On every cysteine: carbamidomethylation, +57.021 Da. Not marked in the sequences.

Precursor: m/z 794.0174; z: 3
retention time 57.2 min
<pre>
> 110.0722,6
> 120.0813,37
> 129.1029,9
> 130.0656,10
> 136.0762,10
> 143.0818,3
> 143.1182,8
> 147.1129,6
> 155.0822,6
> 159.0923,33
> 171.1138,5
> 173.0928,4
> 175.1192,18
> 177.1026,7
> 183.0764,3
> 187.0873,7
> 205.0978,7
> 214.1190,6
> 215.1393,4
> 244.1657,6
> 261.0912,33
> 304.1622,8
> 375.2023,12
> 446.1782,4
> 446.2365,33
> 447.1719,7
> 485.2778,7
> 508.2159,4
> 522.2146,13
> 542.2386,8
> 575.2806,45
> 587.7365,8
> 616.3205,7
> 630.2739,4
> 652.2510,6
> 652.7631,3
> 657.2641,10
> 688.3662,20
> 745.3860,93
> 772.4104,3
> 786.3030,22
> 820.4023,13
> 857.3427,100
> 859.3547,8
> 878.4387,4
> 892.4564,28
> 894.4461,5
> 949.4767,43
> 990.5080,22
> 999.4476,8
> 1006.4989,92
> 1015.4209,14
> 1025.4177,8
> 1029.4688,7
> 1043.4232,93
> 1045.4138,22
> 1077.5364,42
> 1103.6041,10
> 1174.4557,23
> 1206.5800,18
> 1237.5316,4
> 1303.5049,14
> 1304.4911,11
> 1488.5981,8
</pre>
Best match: (ac)-SAFGHDEAWMEAGGFGLEAAER 99%
Chemical formula: C104H146N28O35S
Calculated monoisotopic mass: 2379.0226 Da
Share of listed intensity explained: 81%
Taxon: Homo sapiens
Neutral mass: 2379.030 Da
Residues whose order the peaks leave open: S1-H5
Assigned peaks:
immonium H 110.0722
immonium F 120.0813
internal AA 143.0818
internal GL-CO 143.1182
immonium W 159.0923
internal GL 171.1138
a2 173.0928
y1 175.1192
internal FG-CO 177.1026
b2-H2O 183.0764
internal FG 205.0978
internal ME 261.0912
y2 304.1622
y3 375.2023
y4 446.2365
internal WME 447.1719
b9 2+ 522.2146
b5 542.2386
y5 575.2806
b10 2+ 587.7365
b11 2+ 652.2510
b6 657.2641
y6 688.3662
y7 745.3860
b7 786.3030
b8 857.3427
y8 892.4564
y9 949.4767
y10 1006.4989
b9-H2O 1025.4177
b9 1043.4232
y11 1077.5364
b10 1174.4557
y12 1206.5800
b11 1303.5049
b14 1488.5981

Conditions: The specimen is from Homo sapiens. Peptides were produced with trypsin as the protease. Which fragmentation method? HCD.